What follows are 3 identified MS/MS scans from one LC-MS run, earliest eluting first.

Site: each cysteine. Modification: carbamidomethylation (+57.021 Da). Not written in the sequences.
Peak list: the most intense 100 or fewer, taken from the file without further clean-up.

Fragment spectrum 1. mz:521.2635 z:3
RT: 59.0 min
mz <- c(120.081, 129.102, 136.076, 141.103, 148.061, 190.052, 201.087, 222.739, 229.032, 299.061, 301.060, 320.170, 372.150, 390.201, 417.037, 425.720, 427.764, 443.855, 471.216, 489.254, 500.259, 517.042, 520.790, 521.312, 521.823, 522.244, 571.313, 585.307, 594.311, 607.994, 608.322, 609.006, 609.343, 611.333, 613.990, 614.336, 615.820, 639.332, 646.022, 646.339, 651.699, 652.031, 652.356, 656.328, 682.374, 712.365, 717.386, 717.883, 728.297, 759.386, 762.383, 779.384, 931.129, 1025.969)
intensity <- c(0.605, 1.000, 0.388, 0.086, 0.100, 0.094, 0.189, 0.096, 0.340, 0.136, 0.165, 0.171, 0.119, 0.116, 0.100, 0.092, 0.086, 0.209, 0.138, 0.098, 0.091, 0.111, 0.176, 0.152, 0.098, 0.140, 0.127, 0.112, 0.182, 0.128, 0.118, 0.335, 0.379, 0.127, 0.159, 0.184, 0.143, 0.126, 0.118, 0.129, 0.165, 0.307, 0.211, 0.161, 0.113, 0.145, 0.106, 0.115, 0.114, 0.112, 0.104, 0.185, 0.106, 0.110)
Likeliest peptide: KGFGFGQGAGALVHSE - 90%
Identified fragments:
mz,ion
120.081,F immonium
148.061,y1
372.150,y3
390.201,b8(2+)
425.720,b9(2+)
471.216,y4
594.311,b6
712.365,y7
779.384,b8

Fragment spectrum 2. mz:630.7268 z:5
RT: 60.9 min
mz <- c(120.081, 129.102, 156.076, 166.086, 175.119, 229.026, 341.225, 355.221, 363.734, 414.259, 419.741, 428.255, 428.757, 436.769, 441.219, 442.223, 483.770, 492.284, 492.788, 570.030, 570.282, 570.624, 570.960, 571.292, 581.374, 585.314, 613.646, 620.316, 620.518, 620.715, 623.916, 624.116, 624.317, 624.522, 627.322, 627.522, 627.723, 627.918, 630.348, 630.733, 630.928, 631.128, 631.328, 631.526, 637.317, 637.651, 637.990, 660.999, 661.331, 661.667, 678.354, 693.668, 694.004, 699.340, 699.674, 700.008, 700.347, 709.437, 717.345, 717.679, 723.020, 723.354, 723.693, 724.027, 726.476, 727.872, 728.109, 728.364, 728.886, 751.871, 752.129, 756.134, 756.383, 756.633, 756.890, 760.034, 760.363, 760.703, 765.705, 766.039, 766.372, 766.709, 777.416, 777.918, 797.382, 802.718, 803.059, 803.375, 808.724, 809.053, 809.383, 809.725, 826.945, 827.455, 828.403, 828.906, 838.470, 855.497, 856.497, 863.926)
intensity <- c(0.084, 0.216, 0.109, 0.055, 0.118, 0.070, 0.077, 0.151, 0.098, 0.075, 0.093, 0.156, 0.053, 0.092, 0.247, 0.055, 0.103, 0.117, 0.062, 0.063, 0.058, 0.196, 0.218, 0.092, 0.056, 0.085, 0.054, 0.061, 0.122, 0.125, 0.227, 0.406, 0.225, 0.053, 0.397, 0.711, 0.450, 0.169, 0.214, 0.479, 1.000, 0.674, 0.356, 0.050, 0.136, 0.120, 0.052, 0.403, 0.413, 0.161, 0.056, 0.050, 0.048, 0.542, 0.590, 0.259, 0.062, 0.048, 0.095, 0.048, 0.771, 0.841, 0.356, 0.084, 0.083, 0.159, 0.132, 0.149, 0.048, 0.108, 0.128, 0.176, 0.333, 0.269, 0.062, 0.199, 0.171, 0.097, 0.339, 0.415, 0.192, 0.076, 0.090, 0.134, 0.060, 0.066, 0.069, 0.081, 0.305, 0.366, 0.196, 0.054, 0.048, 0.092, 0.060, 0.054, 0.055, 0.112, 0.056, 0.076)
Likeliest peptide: KIRSLQEQADAAEERAGTLQRELDHER - 90%
Identified fragments:
mz,ion
175.119,y1
355.221,b6-17(2+)
363.734,b6(2+)
419.741,b7-17(2+)
428.255,b7(2+)
428.757,b7(2+)+i
441.219,y3
442.223,y3+i
483.770,b8-17(2+)
492.284,b8(2+)
492.788,b8(2+)+i
570.624,y14(3+)
570.960,y14(3+)+i
571.292,y14(3+)+2i
581.374,b5-17
585.314,b10(2+)
613.646,y15(3+)
627.322,precursor-17(5+)
627.522,precursor-17(5+)+i
627.723,precursor-17(5+)+2i
627.918,precursor-17(5+)+3i
637.317,y16(3+)
637.651,y16(3+)+i
637.990,y16(3+)+2i
660.999,y17(3+)
661.331,y17(3+)+i
661.667,y17(3+)+2i
699.340,y18(3+)
699.674,y18(3+)+i
700.008,y18(3+)+2i
700.347,y18(3+)+3i
709.437,b6-17
723.020,y19(3+)
723.354,y19(3+)+i
723.693,y19(3+)+2i
724.027,y19(3+)+3i
765.705,y20(3+)
766.039,y20(3+)+i
766.372,y20(3+)+2i
766.709,y20(3+)+3i
808.724,y21(3+)
809.053,y21(3+)+i
809.383,y21(3+)+2i
838.470,b7-17
855.497,b7
856.497,b7+i

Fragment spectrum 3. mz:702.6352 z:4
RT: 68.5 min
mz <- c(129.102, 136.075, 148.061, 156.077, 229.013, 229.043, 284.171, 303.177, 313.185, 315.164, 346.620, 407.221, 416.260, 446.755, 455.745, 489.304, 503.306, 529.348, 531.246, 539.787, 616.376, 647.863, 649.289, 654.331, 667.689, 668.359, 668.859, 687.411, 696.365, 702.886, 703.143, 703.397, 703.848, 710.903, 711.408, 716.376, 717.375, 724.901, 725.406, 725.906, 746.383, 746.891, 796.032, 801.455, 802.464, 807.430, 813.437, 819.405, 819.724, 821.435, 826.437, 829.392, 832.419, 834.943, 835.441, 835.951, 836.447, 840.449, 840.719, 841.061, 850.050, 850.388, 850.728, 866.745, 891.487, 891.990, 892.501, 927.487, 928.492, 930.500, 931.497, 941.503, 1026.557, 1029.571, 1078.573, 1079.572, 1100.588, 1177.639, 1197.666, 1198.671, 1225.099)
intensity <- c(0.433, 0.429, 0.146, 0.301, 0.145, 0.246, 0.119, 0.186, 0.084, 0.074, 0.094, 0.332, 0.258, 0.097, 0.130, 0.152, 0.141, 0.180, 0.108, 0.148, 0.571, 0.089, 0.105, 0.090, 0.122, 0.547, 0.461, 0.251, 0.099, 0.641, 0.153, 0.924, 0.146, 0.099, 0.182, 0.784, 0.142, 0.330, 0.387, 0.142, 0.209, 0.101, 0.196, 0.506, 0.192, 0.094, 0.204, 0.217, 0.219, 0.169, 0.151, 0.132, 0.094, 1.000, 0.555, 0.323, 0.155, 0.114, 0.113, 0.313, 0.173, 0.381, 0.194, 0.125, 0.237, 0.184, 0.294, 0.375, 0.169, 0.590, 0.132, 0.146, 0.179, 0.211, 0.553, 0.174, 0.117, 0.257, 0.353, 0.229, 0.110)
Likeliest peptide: KNLRVGSHITGGDIYGIVSENSLIKH - 90%
Identified fragments:
mz,ion
136.075,Y immonium
156.077,y1
284.171,y2
315.164,NSL internal
446.755,b8(2+)
503.306,b9(2+)
668.359,b13(2+)
668.859,b13(2+)+i
711.408,y6
724.901,b14(2+)
725.406,b14(2+)+i
725.906,b14(2+)+2i
826.437,b16-17(2+)
834.943,b16(2+)
835.441,b16(2+)+i
840.449,y7
891.487,b17(2+)
891.990,b17(2+)+i
892.501,b8
927.487,y8
928.492,y8+i
1026.557,y9
Another precursor seems to contribute: KGTVLCGPPPAVENASLIGAR/3 at m/z 703.05, with y3 303.177, y4 416.260, y5 529.348, y6 616.376, y7 687.411, b7 716.376, y8 801.455, y9 930.500, y10 1029.571, b11 1078.573, b12 1177.639

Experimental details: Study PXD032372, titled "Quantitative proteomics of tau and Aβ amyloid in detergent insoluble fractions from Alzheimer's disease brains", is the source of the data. Derived from Homo sapiens. Protein cleavage by Lys-N. The mass spectrometer used was Orbitrap Eclipse, with HCD as the fragmentation method.